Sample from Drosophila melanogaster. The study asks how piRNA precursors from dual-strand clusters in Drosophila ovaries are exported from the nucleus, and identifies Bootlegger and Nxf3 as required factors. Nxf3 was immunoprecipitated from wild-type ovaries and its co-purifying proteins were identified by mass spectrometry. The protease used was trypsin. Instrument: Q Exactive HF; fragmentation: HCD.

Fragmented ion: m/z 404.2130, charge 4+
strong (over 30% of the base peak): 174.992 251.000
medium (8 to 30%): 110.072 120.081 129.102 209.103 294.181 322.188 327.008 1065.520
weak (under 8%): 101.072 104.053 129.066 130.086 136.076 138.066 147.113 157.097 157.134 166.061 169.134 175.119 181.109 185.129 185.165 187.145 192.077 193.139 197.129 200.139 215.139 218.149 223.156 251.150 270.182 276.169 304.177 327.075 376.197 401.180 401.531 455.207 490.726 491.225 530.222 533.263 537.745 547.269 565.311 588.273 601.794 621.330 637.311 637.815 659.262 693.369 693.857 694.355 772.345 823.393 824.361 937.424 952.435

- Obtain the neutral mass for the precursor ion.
  Take the m/z, subtract 1.00728, multiply what remains by 4, and you get 1612.823 Da.

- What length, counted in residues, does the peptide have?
  It has 14 residues.

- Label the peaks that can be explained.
  y1	147.113
y2	294.181
y4	565.311
y5	694.355
y6	823.393
y7	952.435
y8	1065.520
y8^2	533.263
y9^2	601.794
y9^3	401.531
y10^2	637.311
y11^2	693.857
b2	129.066
y1-H2O	129.102
y1-NH3	130.086
y2-H2O	276.169
a2	101.072
a3	200.139
GVL internal	270.182
LAH internal	322.188
ERD internal	401.180
EERD internal	530.222
imm(H)	110.072
imm(F)	120.081
y10^2+i	637.815

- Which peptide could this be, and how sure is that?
  AGVLAHLEEERDFK
Certainty: very high